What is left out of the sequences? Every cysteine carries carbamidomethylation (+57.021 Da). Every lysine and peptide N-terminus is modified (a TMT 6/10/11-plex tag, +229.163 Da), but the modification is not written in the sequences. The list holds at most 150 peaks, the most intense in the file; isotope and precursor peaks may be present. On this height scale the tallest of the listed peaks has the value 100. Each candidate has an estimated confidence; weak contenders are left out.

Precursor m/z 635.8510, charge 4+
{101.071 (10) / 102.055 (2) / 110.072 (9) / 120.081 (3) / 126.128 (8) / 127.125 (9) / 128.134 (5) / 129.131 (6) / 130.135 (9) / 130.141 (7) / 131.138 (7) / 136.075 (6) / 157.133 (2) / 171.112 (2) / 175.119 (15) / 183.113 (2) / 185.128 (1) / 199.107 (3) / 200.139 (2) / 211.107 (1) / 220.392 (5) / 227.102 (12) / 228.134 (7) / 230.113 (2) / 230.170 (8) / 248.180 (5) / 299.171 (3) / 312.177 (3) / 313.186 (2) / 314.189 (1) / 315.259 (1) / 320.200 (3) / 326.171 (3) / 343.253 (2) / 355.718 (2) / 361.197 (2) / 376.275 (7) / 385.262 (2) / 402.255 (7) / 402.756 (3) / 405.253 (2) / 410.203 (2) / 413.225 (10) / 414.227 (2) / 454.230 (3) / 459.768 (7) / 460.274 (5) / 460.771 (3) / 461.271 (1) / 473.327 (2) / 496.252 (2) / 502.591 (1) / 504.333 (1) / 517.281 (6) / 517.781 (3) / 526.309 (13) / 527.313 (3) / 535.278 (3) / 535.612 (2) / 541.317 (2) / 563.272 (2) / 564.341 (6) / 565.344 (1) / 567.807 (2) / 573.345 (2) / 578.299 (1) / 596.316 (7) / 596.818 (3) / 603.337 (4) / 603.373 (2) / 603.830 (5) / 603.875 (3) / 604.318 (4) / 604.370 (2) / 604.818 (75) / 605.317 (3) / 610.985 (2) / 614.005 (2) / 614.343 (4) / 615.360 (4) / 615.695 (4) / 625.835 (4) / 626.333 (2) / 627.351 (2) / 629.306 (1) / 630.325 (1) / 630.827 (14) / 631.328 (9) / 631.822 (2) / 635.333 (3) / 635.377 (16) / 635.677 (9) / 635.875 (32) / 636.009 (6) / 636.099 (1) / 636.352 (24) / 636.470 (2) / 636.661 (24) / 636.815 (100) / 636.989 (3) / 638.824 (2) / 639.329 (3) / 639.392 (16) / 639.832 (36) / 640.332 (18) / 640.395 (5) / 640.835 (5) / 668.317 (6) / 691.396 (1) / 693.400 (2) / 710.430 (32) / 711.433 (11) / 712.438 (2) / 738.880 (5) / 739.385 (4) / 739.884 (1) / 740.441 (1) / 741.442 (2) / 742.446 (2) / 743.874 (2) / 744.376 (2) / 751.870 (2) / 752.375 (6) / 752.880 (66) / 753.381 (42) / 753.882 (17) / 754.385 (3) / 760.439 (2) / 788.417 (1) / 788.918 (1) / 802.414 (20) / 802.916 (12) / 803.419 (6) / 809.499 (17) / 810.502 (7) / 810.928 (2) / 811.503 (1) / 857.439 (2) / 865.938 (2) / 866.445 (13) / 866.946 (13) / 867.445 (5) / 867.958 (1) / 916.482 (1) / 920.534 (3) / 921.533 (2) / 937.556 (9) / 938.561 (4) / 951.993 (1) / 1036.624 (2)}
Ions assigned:
  175.119 y1
  312.177 y2
  413.225 y3
  526.309 y4
  639.392 y5
  320.200 y5++
  710.430 y6
  355.718 y6++
  809.499 y7
  405.253 y7++
  937.556 y8
  1036.624 y9
  402.255 b3++
  459.768 b4++
  517.281 b5++
  567.807 b6++
  596.316 b7++
  639.832 b8++
  752.880 b10++
  802.414 b11++
  866.445 b12++
  693.400 y6-NH3
  920.534 y8-NH3
  630.827 b8-H2O++
  743.874 b10-H2O++
  857.439 b12-H2O++
  157.133 int AL-CO
  171.112 int VA
  185.128 int AL
  199.107 int PE-CO
  200.139 int VQ-CO
  227.102 int PE
  228.134 int VQ
  299.171 int QVA
  326.171 int PEV
  454.230 int PEVQ
  101.071 imm. Q
  102.055 imm. E
  110.072 imm. H
  230.170 cleaved tag
  126.128 reporter
  127.125 reporter
  128.134 reporter
  129.131 reporter
  130.135 reporter
  130.141 reporter
  131.138 reporter
  402.756 b3++ M+1
  414.227 y3 M+1
  517.781 b5++ M+1
  527.313 y4 M+1
  596.818 b7++ M+1
  631.328 b8-H2O++ M+1
  640.332 b8++ M+1
  640.395 y5 M+1
  640.835 b8++ M+2
  711.433 y6 M+1
  712.438 y6 M+2
  744.376 b10-H2O++ M+1
  753.381 b10++ M+1
  753.882 b10++ M+2
  754.385 b10++ M+3
  802.916 b11++ M+1
  803.419 b11++ M+2
  810.502 y7 M+1
  811.503 y7 M+2
  866.946 b12++ M+1
  867.445 b12++ M+2
  921.533 y8-NH3 M+1
  938.561 y8 M+1
Putative peptide: TKDDDTGSPEVQVALLTHR
Estimated confidence: secure
Calculated monoisotopic mass: 2539.3648 Da | Error: +4.0 ppm | Explained intensity: 56% | Bonds covered: 15 of 18 | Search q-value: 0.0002 | Protein's organism: Oceanidesulfovibrio marinus | Observed mass: 2539.375 Da | Residues whose order the peaks leave open: T1-D3, P9-E10

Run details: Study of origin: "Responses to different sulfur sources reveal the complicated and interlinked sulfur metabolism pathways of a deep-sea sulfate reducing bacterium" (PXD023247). Sampled organism(s): Oceanidesulfovibrio marinus. Experimental condition: run type: fraction series; strain: CS1; material: cells. The digestion used trypsin. The spectra come from Q Exactive Plus, and fragmentation was by HCD.